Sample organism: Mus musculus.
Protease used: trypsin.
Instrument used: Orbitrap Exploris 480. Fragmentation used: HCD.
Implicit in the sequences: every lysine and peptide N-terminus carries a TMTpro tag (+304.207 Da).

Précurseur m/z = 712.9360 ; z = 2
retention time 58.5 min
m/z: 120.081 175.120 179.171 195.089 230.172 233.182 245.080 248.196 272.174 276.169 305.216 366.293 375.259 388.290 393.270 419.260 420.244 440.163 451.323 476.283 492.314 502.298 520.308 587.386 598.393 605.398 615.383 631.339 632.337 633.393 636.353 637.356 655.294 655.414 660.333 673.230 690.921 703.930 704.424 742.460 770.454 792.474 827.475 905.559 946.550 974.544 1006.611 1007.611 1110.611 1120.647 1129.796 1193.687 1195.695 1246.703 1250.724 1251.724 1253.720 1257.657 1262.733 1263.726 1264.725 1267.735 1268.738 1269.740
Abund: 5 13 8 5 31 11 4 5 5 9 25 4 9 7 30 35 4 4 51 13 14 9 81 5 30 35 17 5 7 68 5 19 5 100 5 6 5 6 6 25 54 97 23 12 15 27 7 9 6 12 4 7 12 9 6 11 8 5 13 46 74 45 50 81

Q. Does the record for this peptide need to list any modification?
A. No modifications to list.

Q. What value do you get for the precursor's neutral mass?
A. 1423.857 Da, from (m/z − 1.00728) × 2.

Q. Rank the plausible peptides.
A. NTIHGFK (prob. 99%)

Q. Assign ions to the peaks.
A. 120.08 is Imm-F, 195.09 is internal HG, 305.22 is intact tag, 419.26 is b1, 451.32 is y1, 492.31 is a2, 502.30 is b2-H2O, 520.31 is b2, 598.39 is y2, 605.40 is a3, 615.38 is b3-H2O, 633.39 is b3, 655.41 is y3, 703.93 is precursor-H2O 2+, 704.42 is precursor-NH3 2+, 742.46 is a4, 770.45 is b4, 792.47 is y4, 827.48 is b5, 905.56 is y5, 946.55 is a6, 974.54 is b6, 1006.61 is y6, 1007.61 is y6 M+1

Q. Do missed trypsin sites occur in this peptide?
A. There are none.

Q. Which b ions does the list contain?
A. b1, b2, b3, b4, b5 and b6.